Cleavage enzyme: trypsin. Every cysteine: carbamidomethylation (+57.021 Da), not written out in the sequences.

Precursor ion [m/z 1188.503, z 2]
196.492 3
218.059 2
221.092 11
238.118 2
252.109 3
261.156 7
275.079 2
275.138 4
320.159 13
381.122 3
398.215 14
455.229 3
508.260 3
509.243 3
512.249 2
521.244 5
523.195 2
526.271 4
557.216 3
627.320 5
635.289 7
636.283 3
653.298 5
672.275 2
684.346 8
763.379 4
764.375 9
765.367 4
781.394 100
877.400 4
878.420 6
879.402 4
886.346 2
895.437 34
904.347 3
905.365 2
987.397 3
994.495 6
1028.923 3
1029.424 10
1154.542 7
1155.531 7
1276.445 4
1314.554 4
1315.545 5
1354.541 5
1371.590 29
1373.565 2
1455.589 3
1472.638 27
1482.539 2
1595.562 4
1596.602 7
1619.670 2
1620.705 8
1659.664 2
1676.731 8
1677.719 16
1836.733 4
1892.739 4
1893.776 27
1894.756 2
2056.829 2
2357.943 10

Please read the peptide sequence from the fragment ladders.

The 2+ precursor at m/z 1188.503 corresponds to a neutral mass of 2374.991 Da.

In the y series, reading runs from the C-terminus and begins at water plus a proton (19.018):
y2 261.156: +242.138 = possibly E + L/I, or K + N
y3 398.215: +137.059 = H
y4 526.271: +128.056 = Q
y5 627.320: +101.049 = T
y6 684.346: +57.026 = G
y7 781.394: +97.048 = P
y8 895.437: +114.043 = N
y9 994.495: +99.058 = V
y10 1154.542: +160.047 = C(+57.02)
y11 1314.554: +160.012 = C(+57.02)
y12 1371.590: +57.036 = G
y13 1472.638: +101.048 = T
y15 1676.731: +204.093 = possibly F + G
y17 1893.776: +217.045 = possibly C(+57.02) + G
y18 2056.829: +163.053 = Y
The gap from the last y ion to the whole peptide (MH+) is 319.17, which corresponds to possibly R + Y

Here is the b series, read from the N-terminus and starting from a proton (1.007):
b2 221.092: +220.085 = possibly G + Y
b3 320.159: +99.067 = V

Partial sequence: [gap 220.085]VY[gap 217.045][gap 204.093]TGCCVNPGTQH[gap 242.138].

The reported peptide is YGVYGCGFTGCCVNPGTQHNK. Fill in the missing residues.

220.085: YG, 220.085 by calculation
217.045: GC(cam), 217.052 by calculation
204.093: GF, 204.090 by calculation
242.138: NK, 242.138 by calculation
Whole peptide: calculated 2374.988 Da, measured 2374.991.

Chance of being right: 0.99
Interpreted peaks: 781.39 = y7, 895.44 = y8, 1371.59 = y12, 1472.64 = y13, 1893.78 = y17, 398.22 = y3, 320.16 = b3, 221.09 = b2, 764.38 = y7-NH3, 684.35 = y6, 1676.73 = y15, 261.16 = y2, 635.29 = int(PGTQHN), 1154.54 = y10, 878.42 = y8-NH3, 994.50 = y9, 521.24 = int(PGTQH), 627.32 = y5, 1354.54 = y12-NH3, 1314.55 = y11, 1836.73 = y16, 763.38 = y7-H2O, 526.27 = y4, 381.12 = int(YGC), 509.24 = y4-NH3, 1455.59 = y13-NH3, 508.26 = y4-H2O, 252.11 = int(HN), 987.40 = b9-H2O, 1028.92 = y18++, 218.06 = int(GC), 886.35 = b8-H2O, 2056.83 = y18, 275.08 = int(GCG)